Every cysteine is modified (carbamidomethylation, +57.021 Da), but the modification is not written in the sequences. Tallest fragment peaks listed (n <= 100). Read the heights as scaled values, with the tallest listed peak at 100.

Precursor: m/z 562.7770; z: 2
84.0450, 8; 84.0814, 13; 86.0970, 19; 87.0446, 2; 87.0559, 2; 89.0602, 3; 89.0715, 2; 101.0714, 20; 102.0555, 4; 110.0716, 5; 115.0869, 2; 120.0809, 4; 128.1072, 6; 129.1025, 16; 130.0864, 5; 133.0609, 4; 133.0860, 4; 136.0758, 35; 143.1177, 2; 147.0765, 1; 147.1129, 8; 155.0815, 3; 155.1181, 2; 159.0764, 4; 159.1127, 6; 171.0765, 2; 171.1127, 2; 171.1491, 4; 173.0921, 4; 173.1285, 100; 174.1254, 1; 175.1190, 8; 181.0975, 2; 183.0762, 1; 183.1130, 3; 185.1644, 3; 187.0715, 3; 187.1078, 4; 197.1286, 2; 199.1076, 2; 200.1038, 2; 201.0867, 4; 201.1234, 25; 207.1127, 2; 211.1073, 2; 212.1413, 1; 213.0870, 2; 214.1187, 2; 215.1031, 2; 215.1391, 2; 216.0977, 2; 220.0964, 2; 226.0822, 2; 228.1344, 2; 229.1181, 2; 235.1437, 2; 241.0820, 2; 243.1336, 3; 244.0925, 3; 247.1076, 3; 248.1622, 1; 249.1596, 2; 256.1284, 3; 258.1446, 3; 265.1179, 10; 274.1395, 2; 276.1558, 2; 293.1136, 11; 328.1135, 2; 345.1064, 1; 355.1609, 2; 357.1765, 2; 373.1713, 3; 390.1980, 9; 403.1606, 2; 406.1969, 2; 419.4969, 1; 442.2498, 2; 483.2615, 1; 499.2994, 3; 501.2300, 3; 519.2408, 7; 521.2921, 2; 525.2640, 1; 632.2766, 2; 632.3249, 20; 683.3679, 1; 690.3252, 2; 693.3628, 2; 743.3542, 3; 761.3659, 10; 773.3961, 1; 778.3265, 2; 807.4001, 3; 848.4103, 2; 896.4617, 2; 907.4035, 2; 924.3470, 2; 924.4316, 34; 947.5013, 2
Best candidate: TVYELENEK, probability 99%
Precursor mass error: -0.2 ppm
Bond coverage: 7 of 8
Measured neutral mass: 1123.539 Da
Order not fixed by the main ion series: T1-V2
Assignments: {"84.05": "imm. E-H2O", "84.08": "imm. K-NH3", "86.10": "imm. L/I", "87.06": "imm. N", "102.06": "imm. E", "129.10": "y1-H2O", "130.09": "y1-NH3", "136.08": "imm. Y", "147.11": "y1", "173.13": "a2", "183.11": "b2-H2O", "201.12": "b2", "215.14": "internal EL-CO", "216.10": "internal EN-CO", "226.08": "internal EN-H2O", "243.13": "internal EL", "244.09": "internal EN", "258.14": "y2-H2O", "265.12": "internal YE-CO", "276.16": "y2", "293.11": "internal YE", "357.18": "internal LEN", "373.17": "y3-NH3", "390.20": "y3", "406.20": "internal YEL", "501.23": "y4-H2O", "519.24": "y4", "632.32": "y5", "743.35": "y6-H2O", "761.37": "y6", "907.40": "y7-NH3", "924.43": "y7"}

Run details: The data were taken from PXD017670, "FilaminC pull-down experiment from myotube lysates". The study covers Homo sapiens and Mus musculus. The sample: strain: C2 myotubes; material: myotube lysate pull-down eluate (gel band). The digest was prepared with trypsin. Instrument | Q Exactive. The software merged each recognised isotope cluster into one peak at charge 1.